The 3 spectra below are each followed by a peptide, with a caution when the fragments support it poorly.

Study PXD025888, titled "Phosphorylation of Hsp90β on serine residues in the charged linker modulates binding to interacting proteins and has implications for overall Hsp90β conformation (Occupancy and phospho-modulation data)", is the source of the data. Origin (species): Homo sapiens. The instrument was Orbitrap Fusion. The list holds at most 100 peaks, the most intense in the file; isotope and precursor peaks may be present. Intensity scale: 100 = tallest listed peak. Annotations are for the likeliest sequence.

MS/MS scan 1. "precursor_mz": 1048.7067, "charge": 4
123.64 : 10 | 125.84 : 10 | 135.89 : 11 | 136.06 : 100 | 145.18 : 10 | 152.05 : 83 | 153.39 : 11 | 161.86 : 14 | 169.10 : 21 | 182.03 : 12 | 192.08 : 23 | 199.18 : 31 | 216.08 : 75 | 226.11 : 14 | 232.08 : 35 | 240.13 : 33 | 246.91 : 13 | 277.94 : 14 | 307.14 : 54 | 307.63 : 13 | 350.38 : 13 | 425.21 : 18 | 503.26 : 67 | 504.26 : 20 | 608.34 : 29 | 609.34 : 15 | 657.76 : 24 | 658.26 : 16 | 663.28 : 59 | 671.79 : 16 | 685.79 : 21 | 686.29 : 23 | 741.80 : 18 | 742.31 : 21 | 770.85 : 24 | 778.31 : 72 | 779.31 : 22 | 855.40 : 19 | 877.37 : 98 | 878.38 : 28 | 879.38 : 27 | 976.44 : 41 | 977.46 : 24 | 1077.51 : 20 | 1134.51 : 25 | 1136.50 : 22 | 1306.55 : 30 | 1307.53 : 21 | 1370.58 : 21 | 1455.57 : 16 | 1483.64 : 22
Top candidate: no peptide assigned
Precursor neutral mass: 4190.798 Da

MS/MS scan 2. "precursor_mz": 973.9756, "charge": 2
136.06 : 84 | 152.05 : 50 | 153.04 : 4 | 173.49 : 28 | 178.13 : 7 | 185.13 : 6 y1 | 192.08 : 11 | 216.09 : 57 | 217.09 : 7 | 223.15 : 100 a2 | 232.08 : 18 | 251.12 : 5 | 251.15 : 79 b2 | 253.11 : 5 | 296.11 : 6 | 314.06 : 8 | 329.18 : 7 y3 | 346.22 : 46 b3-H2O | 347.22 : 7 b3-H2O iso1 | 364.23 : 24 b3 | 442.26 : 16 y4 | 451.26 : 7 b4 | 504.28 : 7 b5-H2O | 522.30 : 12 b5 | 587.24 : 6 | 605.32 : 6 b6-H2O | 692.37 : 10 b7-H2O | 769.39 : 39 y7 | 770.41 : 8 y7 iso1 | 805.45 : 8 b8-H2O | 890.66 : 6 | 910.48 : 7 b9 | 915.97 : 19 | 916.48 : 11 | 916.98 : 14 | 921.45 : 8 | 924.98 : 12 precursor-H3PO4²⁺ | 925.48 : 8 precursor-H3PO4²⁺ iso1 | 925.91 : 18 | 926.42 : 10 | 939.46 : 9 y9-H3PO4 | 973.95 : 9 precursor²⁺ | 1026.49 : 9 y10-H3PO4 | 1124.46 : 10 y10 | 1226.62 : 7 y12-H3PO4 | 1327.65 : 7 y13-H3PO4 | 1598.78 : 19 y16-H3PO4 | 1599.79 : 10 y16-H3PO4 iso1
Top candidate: HIISATSLSTS[+79.9663]PTELGSR[+10.0083]
ID confidence: high, 90%
PTMs: phosphorylation on S11 and a heavy SILAC label on R18; Species: Homo sapiens; Precursor neutral mass: 1945.937 Da

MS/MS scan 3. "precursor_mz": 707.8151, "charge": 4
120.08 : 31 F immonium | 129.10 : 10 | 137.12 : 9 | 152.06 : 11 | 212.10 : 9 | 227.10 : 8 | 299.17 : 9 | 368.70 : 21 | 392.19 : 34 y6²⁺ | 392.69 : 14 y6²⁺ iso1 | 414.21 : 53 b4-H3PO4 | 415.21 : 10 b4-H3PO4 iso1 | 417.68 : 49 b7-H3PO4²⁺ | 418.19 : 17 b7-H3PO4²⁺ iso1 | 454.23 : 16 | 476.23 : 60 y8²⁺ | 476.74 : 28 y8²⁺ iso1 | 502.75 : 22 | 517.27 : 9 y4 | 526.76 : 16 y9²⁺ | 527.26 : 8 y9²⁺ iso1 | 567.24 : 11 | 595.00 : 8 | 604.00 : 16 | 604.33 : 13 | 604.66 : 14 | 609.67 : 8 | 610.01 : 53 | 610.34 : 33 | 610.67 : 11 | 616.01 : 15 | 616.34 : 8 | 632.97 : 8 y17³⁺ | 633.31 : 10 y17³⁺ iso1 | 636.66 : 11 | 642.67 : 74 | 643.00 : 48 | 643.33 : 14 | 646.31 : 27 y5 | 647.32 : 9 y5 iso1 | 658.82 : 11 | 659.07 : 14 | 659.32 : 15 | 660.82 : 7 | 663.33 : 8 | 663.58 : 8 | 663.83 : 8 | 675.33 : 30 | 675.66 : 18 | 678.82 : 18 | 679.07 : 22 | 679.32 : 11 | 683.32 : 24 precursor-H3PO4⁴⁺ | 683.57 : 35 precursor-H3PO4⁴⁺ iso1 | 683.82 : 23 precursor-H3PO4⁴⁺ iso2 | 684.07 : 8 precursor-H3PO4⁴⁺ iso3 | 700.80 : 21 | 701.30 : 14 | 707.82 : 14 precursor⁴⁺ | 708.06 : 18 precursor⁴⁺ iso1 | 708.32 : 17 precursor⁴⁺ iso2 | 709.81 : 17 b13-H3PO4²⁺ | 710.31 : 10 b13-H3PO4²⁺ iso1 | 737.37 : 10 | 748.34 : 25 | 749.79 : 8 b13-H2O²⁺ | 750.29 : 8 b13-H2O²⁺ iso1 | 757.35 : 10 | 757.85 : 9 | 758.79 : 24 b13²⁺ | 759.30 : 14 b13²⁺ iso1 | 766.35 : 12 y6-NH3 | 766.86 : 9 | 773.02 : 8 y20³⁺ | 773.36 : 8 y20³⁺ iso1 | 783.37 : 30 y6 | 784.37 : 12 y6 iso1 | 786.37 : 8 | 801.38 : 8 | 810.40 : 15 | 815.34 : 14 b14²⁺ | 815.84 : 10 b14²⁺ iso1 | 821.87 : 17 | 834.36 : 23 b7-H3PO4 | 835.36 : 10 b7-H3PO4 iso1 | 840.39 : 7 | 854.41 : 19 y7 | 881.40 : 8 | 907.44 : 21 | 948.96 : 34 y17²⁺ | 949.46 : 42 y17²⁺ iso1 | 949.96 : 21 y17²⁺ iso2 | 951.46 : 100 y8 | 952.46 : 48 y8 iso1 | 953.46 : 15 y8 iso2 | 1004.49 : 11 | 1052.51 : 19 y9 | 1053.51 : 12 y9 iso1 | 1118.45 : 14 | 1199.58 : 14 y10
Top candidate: RTSS[+79.9663]PRS[+79.9663]PPSSSEIFTPAHEENVR
ID confidence: moderate, 80%
Other possibilities: RTS[+79.9663]SPRS[+79.9663]PPSSSEIFTPAHEENVR, very low, 10%
Species: Homo sapiens; Precursor neutral mass: 2827.231 Da